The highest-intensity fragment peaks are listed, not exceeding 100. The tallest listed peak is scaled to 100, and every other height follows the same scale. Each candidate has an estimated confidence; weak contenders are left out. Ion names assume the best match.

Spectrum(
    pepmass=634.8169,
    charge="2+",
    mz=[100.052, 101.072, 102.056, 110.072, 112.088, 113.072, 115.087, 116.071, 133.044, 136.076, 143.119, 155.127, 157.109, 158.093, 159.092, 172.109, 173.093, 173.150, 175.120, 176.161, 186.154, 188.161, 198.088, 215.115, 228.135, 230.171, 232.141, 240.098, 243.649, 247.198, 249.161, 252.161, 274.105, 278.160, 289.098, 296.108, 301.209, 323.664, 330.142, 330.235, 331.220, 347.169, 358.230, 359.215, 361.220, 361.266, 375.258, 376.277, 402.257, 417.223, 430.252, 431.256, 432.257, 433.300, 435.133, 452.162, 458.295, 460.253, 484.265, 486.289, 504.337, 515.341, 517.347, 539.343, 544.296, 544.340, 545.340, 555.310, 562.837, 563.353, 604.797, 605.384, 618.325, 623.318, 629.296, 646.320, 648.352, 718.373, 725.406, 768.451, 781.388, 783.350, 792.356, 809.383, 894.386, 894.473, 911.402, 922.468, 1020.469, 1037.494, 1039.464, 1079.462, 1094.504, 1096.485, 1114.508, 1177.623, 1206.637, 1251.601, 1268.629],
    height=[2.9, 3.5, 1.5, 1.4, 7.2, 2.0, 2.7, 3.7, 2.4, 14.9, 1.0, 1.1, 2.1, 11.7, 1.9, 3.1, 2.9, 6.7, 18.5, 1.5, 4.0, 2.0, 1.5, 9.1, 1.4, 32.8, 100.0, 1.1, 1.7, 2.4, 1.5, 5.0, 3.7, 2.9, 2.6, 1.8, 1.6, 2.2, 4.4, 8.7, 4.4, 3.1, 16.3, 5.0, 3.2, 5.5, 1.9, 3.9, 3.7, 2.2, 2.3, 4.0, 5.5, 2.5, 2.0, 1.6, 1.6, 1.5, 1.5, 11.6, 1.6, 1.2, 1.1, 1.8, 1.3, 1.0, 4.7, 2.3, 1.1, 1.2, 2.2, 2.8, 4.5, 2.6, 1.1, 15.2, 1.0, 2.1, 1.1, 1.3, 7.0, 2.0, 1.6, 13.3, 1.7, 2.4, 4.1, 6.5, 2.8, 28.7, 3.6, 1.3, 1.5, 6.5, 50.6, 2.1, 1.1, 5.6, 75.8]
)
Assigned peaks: 101.072 [imm(Q)], 112.088 [imm(R-NH3)], 133.044 [imm(C(cam))], 136.076 [imm(Y)], 157.109 [y1-H2O], 158.093 [y1-NH3], 175.120 [y1], 215.115 [y2-NH3], 230.171 [whole tag], 232.141 [y2], 289.098 [internal-QC[Carbamidomethyl]], 330.142 [y3-NH3], 330.235 [a1], 347.169 [y3], 358.230 [b1], 452.162 [internal-QC[Carbamidomethyl]Y], 458.295 [a2], 460.253 [y4], 486.289 [b2], 618.325 [a3], 623.318 [y5], 629.296 [b3-NH3], 646.320 [b3], 781.388 [a4], 783.350 [y6], 792.356 [b4-NH3], 809.383 [b4], 894.386 [y7-NH3], 894.473 [a5], 911.402 [y7], 922.468 [b5], 1020.469 [b6-NH3], 1037.494 [b6], 1268.629 [parent]
Leading candidate: [TMT6plex]-QQC[Carbamidomethyl]YIDGR
Probability: 0.99
Formula: C50[13C]4H86N15[15N]O17S | Error: +0.8 ppm | Share of listed intensity explained: 66% | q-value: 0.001

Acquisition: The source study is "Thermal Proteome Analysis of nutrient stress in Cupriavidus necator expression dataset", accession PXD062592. This sample is of Cupriavidus necator H16 origin. Proteins were proteolysed with trypsin. Mass spectrometer: Q Exactive. These are deconvoluted peaks, so an ion of higher charge, the precursor included, can appear at its 1+ m/z.